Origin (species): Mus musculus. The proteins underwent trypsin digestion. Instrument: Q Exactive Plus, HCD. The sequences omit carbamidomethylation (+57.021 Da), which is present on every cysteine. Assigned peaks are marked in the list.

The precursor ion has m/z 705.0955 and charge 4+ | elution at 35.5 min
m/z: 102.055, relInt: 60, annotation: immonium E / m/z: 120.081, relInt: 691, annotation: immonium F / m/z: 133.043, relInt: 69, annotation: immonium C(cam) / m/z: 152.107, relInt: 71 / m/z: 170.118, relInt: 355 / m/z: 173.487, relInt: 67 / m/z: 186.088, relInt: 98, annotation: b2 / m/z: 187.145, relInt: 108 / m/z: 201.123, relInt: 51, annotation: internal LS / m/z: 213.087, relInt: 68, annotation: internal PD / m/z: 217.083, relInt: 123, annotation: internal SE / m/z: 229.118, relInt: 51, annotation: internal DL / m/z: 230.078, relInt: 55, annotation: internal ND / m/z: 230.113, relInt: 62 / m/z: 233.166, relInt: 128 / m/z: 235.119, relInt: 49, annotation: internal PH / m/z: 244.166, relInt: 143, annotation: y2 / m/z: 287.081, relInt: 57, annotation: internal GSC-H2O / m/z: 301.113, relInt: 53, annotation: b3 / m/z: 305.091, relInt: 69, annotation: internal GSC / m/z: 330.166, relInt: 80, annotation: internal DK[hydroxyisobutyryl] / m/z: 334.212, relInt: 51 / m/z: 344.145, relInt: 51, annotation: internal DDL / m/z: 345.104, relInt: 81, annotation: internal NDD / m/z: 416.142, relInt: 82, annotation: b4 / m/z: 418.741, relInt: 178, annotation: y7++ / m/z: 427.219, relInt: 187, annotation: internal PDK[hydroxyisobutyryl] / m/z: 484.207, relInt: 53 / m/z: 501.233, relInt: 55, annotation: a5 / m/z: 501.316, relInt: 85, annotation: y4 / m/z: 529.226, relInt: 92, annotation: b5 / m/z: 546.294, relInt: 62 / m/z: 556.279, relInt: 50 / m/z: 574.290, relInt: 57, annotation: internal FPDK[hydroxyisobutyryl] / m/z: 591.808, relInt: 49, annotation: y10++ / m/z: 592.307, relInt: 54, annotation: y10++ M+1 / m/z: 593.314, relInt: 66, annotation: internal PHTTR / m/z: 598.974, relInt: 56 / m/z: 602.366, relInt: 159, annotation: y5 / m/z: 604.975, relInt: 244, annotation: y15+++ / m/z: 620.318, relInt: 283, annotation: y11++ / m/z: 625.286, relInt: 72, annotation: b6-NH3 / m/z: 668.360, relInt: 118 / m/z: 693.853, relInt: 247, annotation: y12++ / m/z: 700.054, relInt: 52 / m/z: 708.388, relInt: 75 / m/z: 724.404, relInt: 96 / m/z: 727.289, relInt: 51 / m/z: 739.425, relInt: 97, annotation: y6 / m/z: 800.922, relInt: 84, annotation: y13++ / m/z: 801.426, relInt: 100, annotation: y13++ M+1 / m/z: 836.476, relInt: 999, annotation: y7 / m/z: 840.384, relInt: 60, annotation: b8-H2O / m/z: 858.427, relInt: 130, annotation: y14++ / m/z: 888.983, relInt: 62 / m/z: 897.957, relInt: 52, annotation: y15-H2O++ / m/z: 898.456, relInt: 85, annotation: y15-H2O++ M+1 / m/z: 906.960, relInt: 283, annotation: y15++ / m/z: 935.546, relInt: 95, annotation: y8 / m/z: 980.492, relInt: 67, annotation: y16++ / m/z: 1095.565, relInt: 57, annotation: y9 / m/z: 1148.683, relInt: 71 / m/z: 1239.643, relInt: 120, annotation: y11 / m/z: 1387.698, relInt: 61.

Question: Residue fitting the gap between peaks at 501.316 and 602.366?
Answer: It works out to 101.050, which fits threonine (T) (residue mass 101.048).

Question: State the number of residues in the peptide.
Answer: 24 amino acid residues.

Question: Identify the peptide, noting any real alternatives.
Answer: ANDDLLSEFPDK[hydroxyisobutyryl]FGSCVPHTTRPK
Confidence in the match: probable, 90%

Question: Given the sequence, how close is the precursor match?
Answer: The calculated value is m/z 705.0933, and the resulting error is +3.2 ppm.